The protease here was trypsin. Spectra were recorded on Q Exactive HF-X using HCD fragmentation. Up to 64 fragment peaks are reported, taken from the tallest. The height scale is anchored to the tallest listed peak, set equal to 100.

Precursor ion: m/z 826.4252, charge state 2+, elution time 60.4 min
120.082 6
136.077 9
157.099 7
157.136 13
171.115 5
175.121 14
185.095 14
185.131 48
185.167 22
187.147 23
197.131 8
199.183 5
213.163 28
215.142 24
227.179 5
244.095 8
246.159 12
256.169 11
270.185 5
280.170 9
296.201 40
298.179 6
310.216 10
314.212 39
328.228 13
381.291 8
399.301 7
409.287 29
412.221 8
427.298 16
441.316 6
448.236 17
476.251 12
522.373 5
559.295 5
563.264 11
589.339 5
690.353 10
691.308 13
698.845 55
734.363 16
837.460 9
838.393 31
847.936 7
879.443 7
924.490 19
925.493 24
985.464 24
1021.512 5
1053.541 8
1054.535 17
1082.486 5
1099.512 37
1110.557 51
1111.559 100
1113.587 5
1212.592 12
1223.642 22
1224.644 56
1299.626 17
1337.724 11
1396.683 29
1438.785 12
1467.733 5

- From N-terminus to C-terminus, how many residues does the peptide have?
  14 residues.

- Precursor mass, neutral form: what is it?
  1650.836 Da, where the mass equals 2 times (m/z − 1.00728).

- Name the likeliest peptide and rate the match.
  - IAAPSLNFFQDSWR (99%)

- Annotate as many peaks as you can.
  {"698.845": "y11²⁺", "185.131": "b2", "1099.512": "y8", "838.393": "y6", "1396.683": "y11", "985.464": "y7", "1299.626": "y10", "448.236": "y3", "734.363": "y12²⁺", "175.121": "y1", "157.136": "a2", "1212.592": "y9", "256.169": "b3", "563.264": "y4", "280.170": "internal-PSL-H2O", "412.221": "internal-PSLN", "298.179": "internal-PSL", "120.082": "imm F", "1082.486": "y8-NH3", "559.295": "internal-PSLNF"}
Further peaks fit a co-eluting peptide: VLTILGESFTITEAR/2 at m/z 825.47, with b2 213.163, y2 246.159, b3 314.212, b4 427.298, y4 476.251, y5 589.339, y7 837.460, y8 924.490, y9 1053.541, y10 1110.557, y11 1223.642